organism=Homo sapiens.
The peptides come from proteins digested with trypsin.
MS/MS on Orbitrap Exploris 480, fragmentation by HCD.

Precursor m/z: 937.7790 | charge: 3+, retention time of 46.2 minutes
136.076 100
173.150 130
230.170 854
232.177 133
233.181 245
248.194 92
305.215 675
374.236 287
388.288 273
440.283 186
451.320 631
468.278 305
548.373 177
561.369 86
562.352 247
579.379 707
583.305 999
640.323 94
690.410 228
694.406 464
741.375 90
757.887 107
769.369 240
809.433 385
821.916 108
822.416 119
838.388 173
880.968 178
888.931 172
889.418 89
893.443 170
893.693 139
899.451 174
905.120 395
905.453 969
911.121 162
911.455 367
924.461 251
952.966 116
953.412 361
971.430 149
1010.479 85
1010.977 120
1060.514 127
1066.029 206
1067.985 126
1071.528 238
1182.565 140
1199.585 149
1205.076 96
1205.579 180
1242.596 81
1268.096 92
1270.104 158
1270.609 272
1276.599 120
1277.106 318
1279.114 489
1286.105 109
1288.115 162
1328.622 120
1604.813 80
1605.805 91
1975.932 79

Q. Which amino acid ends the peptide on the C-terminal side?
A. Residue: lysine (K).

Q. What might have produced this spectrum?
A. [TMTpro]-YDGES[Phospho]DK[TMTpro]EQFDDDQK[TMTpro]
Estimated confidence: 0.99

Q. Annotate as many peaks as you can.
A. 136.08 [imm Y], 305.22 [intact tag], 440.28 [a1+], 451.32 [y1+], 468.28 [b1+], 561.37 [y2-H2O+], 562.35 [y2-NH3+], 579.38 [y2+], 583.31 [b2+], 640.32 [b3+], 690.41 [int. K[TMTpro]EQ], 694.41 [y3+], 741.38 [a4+], 757.89 [b8-H3PO4++], 769.37 [b4+], 809.43 [y4+], 821.92 [b9-H3PO4++], 822.42 [b9-H3PO4++ isotope], 838.39 [b5-H3PO4+], 880.97 [y9++], 905.12 [p-H3PO4+++], 905.45 [p-H3PO4+++ isotope], 924.46 [y5+], 952.97 [b11-H3PO4++], 953.41 [b6-H3PO4+], 1010.48 [b12-H3PO4++], 1010.98 [b12-H3PO4++ isotope], 1066.03 [y13-H3PO4++], 1067.99 [b13-H3PO4++], 1071.53 [y6+], 1182.57 [y7-NH3+], 1199.59 [y7+], 1328.62 [y8+]

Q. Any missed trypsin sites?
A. Cleavage was missed after K7, for a total of 1.

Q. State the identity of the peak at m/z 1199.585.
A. m/z 1199.585 corresponds to y7+, i.e. the last 7 residues (QFDDDQK), charge 1+.

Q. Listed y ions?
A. y1, y2, y3, y4, y5, y6, y7, y8 and y9.